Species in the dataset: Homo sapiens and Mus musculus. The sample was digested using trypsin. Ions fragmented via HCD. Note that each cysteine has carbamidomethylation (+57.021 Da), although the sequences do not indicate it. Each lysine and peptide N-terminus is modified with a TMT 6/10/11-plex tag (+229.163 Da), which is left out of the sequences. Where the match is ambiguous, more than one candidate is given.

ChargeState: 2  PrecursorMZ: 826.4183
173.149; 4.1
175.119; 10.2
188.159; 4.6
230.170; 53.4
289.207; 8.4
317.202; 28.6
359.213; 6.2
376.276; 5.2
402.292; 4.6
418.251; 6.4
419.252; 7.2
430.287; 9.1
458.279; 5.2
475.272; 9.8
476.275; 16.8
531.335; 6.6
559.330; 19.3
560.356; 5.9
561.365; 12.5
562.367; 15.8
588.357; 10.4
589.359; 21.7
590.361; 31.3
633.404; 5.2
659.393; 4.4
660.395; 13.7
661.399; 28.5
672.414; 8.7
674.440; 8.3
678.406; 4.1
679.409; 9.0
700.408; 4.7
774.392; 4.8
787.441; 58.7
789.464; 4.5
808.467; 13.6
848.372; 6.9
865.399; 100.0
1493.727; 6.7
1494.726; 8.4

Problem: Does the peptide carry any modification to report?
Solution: No, none.

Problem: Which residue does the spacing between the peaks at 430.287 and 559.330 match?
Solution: The two peaks differ by 129.043; this matches glutamate (E), residue mass 129.043.

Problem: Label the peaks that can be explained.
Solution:
y1+: 175.119
y7+: 865.399
b1+: 317.202
b2+: 430.287
b3+: 559.330
b4+: 672.414
b5+: 787.441
y7-NH3+: 848.372
a1+: 289.207
a2+: 402.292
a3+: 531.335
intact tag: 230.170

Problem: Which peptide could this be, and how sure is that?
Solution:
1. SLELDPCTGFQR | confident, 99%

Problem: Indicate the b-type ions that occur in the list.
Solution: b1, b2, b3, b4 and b5.

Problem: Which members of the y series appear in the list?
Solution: y1 and y7.